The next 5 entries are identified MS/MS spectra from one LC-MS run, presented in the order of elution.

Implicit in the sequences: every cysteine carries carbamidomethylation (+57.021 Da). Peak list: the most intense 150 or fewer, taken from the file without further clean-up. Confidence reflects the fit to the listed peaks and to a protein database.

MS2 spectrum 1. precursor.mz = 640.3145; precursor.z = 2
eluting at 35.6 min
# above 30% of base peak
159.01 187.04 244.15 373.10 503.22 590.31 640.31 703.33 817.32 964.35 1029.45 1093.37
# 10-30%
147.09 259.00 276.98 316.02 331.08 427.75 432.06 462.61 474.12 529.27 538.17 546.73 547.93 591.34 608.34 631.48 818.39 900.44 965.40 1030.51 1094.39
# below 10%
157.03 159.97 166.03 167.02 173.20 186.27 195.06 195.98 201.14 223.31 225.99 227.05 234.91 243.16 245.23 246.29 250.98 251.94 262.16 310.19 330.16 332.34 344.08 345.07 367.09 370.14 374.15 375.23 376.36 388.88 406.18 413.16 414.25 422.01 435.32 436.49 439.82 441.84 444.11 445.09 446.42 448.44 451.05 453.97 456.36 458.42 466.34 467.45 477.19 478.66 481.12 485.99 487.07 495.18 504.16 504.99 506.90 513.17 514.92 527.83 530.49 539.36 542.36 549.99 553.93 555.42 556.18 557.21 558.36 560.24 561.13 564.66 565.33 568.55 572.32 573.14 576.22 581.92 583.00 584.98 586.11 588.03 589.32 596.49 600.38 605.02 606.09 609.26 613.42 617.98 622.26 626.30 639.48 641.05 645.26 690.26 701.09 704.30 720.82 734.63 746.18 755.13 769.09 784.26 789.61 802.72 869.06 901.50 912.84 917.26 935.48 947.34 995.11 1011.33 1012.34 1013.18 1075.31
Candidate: SVEM[Oxidation]NLSATSPK
Match confidence: 99%
Modifications: oxidation on M4 | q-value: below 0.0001 | Protein's organism: Filifactor alocis | Order not shown by the fragments: S1-V2
Marked peaks: y1 at 147.09, a2 at 159.01, b2 at 187.04, y2 at 244.15, b3 at 316.02, y3 at 331.08, y4 at 432.06, y5 at 503.22, y5 13C at 504.16, b5-NH3 at 560.24, y6 at 590.31, y6 13C at 591.34, precursor-H2O^2 at 631.48, b6 at 690.26, y7 at 703.33, y7 13C at 704.30, y8 at 817.32, y8 13C at 818.39, y9-NH3 at 947.34, y9 at 964.35, y9 13C at 965.40, y10 at 1093.37, y10 13C at 1094.39

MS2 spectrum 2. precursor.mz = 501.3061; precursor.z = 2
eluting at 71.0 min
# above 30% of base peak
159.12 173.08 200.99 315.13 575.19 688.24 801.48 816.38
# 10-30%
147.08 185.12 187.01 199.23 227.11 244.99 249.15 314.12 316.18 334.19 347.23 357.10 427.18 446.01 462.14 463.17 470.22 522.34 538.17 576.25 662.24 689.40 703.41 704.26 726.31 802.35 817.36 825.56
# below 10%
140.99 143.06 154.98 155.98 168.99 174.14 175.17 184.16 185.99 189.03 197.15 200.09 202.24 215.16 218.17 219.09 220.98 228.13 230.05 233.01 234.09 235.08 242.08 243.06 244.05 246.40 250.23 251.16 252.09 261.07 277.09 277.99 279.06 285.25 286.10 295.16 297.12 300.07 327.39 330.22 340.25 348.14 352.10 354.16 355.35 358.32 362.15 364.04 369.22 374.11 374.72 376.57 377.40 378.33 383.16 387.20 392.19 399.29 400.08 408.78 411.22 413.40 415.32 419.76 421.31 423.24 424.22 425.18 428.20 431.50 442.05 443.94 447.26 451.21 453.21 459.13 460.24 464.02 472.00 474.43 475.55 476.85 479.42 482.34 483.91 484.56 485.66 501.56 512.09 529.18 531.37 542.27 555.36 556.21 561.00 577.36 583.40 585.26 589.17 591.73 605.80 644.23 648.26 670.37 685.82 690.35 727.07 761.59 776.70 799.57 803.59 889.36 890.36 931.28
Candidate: AEIILFPAK
Match confidence: 99%
Modifications: none | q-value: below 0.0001 | Protein's organism: Filifactor alocis | Order not shown by the fragments: A1-E2
Marked peaks: y1 at 147.08, a2 at 173.08, b2 at 200.99, y2 at 218.17, a3 at 286.10, b3 at 314.12, y3 at 315.13, b4 at 427.18, y4 at 462.14, b5-H2O at 522.34, y5 at 575.19, y5 13C at 576.25, y6 at 688.24, y7 at 801.48

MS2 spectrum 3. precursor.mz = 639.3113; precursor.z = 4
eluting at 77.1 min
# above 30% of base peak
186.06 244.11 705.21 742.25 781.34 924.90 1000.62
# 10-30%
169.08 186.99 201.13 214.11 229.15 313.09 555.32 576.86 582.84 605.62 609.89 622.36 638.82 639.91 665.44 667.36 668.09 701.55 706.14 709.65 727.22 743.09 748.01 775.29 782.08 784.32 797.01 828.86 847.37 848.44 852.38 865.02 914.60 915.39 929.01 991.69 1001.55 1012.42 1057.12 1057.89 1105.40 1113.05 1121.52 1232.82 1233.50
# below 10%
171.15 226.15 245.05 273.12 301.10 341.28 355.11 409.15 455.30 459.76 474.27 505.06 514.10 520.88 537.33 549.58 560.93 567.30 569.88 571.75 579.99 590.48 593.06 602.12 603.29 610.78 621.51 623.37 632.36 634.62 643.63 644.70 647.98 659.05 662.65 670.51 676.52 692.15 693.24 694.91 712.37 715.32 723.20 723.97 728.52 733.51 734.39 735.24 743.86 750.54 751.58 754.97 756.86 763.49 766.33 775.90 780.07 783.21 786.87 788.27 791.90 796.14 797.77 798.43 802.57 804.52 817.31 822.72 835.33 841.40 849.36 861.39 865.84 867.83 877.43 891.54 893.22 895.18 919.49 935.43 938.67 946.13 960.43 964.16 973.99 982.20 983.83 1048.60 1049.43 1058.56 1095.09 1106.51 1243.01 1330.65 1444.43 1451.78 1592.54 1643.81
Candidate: NVVELGDVHFDSHGEANLFTEPK
Match confidence: 99%
Modifications: none | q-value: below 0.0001 | Protein's organism: Filifactor alocis | Order not shown by the fragments: N1-V2, G6-D7, H9-D11, S12-H13, A16-N17, T20-E21, P22-K23
Marked peaks: a2 at 186.06, b2 at 214.11, y2-H2O at 226.15, y2 at 244.11, b3 at 313.09, y4 at 474.27, b5-H2O at 537.33, b5 at 555.32, y5-H2O at 603.29, y5 at 621.51, y12^2 at 665.44, y19^3 at 705.21, b7 at 727.22, y6 at 734.39, y20-H2O^3 at 742.25, y21^3 at 781.34, y15^2 at 865.02, y16^2 at 914.60, y8 at 919.49, y18^2 at 1000.62, y9 at 1048.60, y19^2 at 1057.12, y10 at 1105.40, y10 13C at 1106.51, y20^2 at 1121.52

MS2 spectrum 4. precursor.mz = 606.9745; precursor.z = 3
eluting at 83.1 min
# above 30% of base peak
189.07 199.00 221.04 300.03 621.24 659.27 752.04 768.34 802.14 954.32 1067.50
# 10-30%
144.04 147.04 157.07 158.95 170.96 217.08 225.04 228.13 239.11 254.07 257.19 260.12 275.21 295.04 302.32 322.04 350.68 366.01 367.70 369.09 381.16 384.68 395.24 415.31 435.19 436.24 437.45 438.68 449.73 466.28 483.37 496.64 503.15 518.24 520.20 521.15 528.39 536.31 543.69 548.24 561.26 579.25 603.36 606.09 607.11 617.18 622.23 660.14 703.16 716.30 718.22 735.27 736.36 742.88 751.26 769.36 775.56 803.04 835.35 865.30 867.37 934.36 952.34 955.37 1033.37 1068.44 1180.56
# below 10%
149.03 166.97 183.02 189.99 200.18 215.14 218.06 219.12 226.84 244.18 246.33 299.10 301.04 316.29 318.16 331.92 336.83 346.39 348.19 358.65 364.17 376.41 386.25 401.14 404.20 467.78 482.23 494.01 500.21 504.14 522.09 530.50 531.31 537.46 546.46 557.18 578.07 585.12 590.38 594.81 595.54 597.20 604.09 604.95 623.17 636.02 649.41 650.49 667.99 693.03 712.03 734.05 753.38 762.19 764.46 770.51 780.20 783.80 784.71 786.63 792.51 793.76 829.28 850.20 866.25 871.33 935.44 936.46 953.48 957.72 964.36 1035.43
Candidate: DTTPSHLLSVFTNMQK
Match confidence: 99%
Modifications: none | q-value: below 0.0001 | Protein's organism: Filifactor alocis | Order not shown by the fragments: D1-T2, P4-S5, N13-M14
Marked peaks: y1 at 147.04, a2 at 189.07, b2-H2O at 199.00, b2 at 217.08, y2 at 275.21, b3-H2O at 300.03, b3 at 318.16, b9-H2O^2 at 467.78, y4-NH3 at 503.15, y4-NH3 13C at 504.14, y4 at 520.20, y4 13C at 521.15, y5 at 621.24, y5 13C at 622.23, b12^2 or y11-H2O^2 at 650.49, y11^2 at 659.27, y6-NH3 or y13^2 at 751.26, y6 at 768.34, y6 13C at 769.36, y14^2 at 802.14, b8 at 865.30, b8 13C at 866.25, y7 at 867.37, b9 at 952.34, b9 13C at 953.48, y8 at 954.32, y8 13C at 955.37, y9 at 1067.50, y9 13C at 1068.44, y10 at 1180.56

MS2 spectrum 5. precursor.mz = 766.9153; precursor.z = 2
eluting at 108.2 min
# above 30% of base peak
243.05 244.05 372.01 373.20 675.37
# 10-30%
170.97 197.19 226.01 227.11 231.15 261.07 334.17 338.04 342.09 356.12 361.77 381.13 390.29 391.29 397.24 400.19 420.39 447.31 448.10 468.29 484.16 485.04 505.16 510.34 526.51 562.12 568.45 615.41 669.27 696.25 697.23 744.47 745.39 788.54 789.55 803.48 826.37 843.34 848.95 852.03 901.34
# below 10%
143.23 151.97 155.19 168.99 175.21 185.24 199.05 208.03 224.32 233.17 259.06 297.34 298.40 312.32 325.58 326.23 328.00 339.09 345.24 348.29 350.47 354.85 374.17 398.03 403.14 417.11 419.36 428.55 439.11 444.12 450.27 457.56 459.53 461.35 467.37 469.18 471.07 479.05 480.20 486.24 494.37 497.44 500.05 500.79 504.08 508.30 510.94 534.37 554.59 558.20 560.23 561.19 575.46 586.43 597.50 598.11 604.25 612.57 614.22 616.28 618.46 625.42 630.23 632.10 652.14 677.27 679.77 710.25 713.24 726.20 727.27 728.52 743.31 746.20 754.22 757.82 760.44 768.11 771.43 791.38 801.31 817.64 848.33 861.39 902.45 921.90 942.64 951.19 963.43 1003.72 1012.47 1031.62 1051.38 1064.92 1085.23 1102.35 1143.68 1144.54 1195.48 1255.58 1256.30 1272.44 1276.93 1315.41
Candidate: VAYLLDILQNEEL
Match confidence: 99%
Modifications: none | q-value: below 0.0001 | Protein's organism: Filifactor alocis | Order not shown by the fragments: V1-A2, Q9-N10, E12-L13
Marked peaks: a2 at 143.23, b2 at 170.97, y2-H2O at 243.05, y2 at 261.07, b3 at 334.17, y3-NH3 at 373.20, y3-NH3 13C at 374.17, y3 at 390.29, b4 at 447.31, b5 at 560.23, y5-H2O at 614.22, b6 at 675.37, y6 at 745.39, y6 13C at 746.20, b7 at 788.54, b7 13C at 789.55, b8 at 901.34, b8 13C at 902.45, b9-NH3 at 1012.47, b10 at 1143.68, b11-NH3 at 1255.58

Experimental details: The sample was taken from Filifactor alocis. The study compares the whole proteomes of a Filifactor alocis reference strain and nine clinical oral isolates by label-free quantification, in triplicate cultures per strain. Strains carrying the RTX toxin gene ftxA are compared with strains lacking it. Sample details: material: cells; medium: fastidious anaerobe agar; time: 3 days; extract: tryptic digest (PreOmics iST). The protease used was trypsin. Recorded with HCD fragmentation (instrument: Orbitrap Fusion). Fragments were measured at unit resolution, so match them within 0.5 m/z.